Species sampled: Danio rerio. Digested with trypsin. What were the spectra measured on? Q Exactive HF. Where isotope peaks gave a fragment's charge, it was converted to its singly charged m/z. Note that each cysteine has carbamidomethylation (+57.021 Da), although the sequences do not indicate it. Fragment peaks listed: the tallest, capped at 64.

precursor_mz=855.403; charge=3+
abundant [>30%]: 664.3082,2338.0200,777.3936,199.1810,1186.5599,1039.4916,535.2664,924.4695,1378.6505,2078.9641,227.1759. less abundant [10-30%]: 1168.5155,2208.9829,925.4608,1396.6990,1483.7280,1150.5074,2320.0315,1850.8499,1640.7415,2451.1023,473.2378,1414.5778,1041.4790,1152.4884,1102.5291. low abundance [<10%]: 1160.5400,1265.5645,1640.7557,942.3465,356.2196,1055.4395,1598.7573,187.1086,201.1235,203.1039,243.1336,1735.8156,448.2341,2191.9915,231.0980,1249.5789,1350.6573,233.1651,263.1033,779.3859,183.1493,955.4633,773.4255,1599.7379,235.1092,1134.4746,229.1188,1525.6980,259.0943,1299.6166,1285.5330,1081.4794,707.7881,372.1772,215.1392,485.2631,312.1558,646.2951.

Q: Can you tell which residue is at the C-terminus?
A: Arginine, R.

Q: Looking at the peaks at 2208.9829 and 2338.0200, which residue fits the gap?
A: The difference is 129.0371, which corresponds to glutamate (E), residue mass 129.0426.

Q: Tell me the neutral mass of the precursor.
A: 2563.187 Da [(m/z − 1.00728) × 3].

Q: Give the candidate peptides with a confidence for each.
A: LLEETEGGHDSPLFDFIESCLR
Assignment confidence: 99%

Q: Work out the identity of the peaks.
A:
- 199.1810: a2+
- 203.1039: int. ET-CO
- 215.1392: int. LE-CO
- 227.1759: b2+
- 231.0980: int. ET
- 235.1092: int. FD-CO
- 243.1336: int. LE
- 259.0943: int. EE
- 263.1033: int. FD
- 356.2196: b3+
- 372.1772: int. LEE
- 448.2341: y3+
- 473.2378: int. PLFD
- 485.2631: b4+
- 535.2664: y4+
- 646.2951: y5-H2O+
- 664.3082: y5+
- 777.3936: y6+
- 924.4695: y7+
- 1039.4916: y8+
- 1081.4794: b10+
- 1150.5074: b11-H2O+
- 1168.5155: b11+
- 1186.5599: y9+
- 1265.5645: b12+
- 1350.6573: a13+
- 1378.6505: b13+
- 1396.6990: y11+
- 1483.7280: y12+
- 1598.7573: y13+
- 1640.7415: b15+
- 1735.8156: y14+
- 2208.9829: y19+
- 2320.0315: y20-H2O+
- 2338.0200: y20+
- 2451.1023: y21+

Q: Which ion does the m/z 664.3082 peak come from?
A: It is y5+ at m/z 664.3082: the last 5 residues (ESCLR), charge 1+.

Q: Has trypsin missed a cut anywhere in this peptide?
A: No missed cleavages.

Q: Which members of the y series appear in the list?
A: y3, y4, y5, y6, y7, y8, y9, y11, y12, y13, y14, y19, y20 and y21.